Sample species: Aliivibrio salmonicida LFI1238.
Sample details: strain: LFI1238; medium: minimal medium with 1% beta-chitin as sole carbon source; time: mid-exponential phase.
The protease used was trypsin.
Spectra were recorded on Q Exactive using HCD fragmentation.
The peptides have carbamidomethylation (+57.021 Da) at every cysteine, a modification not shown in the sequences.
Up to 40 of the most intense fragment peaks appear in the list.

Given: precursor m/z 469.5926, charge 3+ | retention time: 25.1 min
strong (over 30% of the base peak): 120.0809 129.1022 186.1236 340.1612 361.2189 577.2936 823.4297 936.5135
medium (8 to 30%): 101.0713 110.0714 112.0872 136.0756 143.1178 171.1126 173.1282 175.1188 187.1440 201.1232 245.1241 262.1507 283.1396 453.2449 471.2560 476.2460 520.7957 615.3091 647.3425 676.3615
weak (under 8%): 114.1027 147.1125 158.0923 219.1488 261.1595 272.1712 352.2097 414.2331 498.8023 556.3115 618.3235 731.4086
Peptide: IGDGKIFVTDVSR
Conf.: confident
Theoretical neutral mass: 1405.7565 Da; Explained intensity: 65%; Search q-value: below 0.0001; Protein match: Nitrogen regulatory protein P-II (glnB, B6EJW1); Position in protein: 86-98; Measured neutral mass: 1405.756 Da
Explained peaks: 823.43 y_7 | 577.29 y_5 | 361.22 y_3 | 186.12 internal GK | 936.51 y_8 | 120.08 imm F | 175.12 y_1 | 676.36 y_6 | 471.26 b_5 | 476.25 y_4 | 201.12 internal VT | 171.11 b_2 | 453.24 b_5-H2O | 143.12 a_2 | 647.34 y_12 2+ | 262.15 y_2 | 173.13 internal VT-CO | 245.12 y_2-NH3 | 112.09 imm R-NH3 | 731.41 b_7 | 158.09 y_1-NH3 | 414.23 internal DGKI | 261.16 internal IF